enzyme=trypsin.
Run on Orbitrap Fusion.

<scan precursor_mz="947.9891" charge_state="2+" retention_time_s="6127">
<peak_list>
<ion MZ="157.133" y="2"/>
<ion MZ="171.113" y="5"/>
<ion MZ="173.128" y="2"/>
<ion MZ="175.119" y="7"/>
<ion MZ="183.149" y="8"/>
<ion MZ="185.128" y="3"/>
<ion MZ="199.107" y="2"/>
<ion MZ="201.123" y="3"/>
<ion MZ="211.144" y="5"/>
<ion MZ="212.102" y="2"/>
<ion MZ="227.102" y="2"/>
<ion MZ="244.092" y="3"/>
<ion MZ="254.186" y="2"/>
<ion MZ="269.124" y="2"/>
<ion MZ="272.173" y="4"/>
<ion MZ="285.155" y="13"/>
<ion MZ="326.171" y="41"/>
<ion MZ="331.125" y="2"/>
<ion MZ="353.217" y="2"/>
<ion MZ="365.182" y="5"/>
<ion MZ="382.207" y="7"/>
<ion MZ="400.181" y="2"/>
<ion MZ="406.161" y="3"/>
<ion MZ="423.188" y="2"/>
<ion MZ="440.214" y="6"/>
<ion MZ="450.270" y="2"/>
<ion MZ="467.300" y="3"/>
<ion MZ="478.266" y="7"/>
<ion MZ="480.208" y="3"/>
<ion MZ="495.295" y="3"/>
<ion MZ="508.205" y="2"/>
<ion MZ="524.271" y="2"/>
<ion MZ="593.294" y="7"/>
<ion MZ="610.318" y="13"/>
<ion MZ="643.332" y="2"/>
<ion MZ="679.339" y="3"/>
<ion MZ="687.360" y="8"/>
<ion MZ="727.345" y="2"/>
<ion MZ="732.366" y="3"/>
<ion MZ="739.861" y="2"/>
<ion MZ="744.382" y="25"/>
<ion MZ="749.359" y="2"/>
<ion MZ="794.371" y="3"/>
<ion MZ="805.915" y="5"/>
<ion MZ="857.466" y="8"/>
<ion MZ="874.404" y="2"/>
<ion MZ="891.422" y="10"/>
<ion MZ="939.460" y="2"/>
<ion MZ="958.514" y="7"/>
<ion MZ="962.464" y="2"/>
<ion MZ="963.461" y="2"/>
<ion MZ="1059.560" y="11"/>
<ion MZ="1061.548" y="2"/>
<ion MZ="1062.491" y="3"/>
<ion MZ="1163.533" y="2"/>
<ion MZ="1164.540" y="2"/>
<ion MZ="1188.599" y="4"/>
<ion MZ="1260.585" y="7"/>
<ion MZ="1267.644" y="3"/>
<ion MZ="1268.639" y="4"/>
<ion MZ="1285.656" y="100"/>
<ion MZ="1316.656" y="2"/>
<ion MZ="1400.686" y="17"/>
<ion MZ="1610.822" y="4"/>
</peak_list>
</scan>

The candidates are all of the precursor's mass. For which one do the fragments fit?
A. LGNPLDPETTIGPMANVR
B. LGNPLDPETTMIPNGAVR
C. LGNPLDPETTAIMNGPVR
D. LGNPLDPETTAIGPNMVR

The answer is A. b and y ions matched: 17 for A, 15 for B, 15 for C and 15 for D.

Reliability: 99%
Ion assignments: y1 (175.119), y6 (687.360), y7 (744.382), y8 (857.466), y9 (958.514), y10 (1059.560), y11 (1188.599), y12 (1285.656), y12++ (643.332), y13 (1400.686), y15 (1610.822), y15++ (805.915), b2 (171.113), b3 (285.155), b4 (382.207), b5 (495.295), b6 (610.318), y12-H2O (1267.644), y12-NH3 (1268.639), b4-NH3 (365.182), b5-NH3 (478.266), b6-NH3 (593.294), a5 (467.300), internal PL-CO (183.149), internal PE-CO (199.107), internal PL (211.144), internal NP (212.102), internal PE (227.102), internal GNP (269.124), internal PLD (326.171), internal NPLD (440.214)
Looks chimeric with: GNGPTSDLPHGAAYELPTGGTDWIEER, charge 3, m/z 947.44; its peaks: y5 (732.366), y9 (1062.491), y10 (1163.533), y11 (1260.585)